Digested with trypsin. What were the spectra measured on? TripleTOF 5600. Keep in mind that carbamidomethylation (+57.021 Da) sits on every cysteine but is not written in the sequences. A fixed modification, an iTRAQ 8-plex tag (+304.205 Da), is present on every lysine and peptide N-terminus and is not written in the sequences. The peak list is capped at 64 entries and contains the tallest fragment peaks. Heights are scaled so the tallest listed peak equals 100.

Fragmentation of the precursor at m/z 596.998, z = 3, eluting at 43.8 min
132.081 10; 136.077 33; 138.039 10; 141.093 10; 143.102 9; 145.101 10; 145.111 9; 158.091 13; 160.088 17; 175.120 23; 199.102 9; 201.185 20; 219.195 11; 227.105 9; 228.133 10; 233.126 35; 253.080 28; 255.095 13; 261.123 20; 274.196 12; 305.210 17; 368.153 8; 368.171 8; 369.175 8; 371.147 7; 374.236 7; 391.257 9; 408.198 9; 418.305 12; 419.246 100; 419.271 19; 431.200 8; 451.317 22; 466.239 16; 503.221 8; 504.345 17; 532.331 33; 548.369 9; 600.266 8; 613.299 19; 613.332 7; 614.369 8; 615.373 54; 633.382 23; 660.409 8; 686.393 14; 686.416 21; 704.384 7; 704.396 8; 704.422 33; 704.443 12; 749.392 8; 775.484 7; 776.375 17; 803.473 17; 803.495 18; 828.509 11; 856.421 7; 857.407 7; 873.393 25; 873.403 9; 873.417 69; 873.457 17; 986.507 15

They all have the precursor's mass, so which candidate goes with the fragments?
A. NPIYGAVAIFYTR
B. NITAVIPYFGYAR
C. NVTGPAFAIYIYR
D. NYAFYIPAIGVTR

Final answer: B, NITAVIPYFGYAR. Matched b and y fragment ions: 1 for A, 10 for B, 1 for C and 1 for D.

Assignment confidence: near certain, 99%
Annotation: 175.12 [y1 +R]; 466.24 [y4 +GYA]; 613.30 [y5 +F]; 776.38 [y6 +Y]; 873.42 [y7 +P]; 986.51 [y8 +I]; 532.33 [b2 +NI]; 633.38 [b3 +T]; 704.42 [b4 +A]; 803.50 [b5 +V]; 158.09 [y1-NH3]; 615.37 [b3-H2O]; 686.42 [b4-H2O]; 391.26 [a1]; 504.35 [a2]; 136.08 [immonium Y]; 305.21 [whole tag]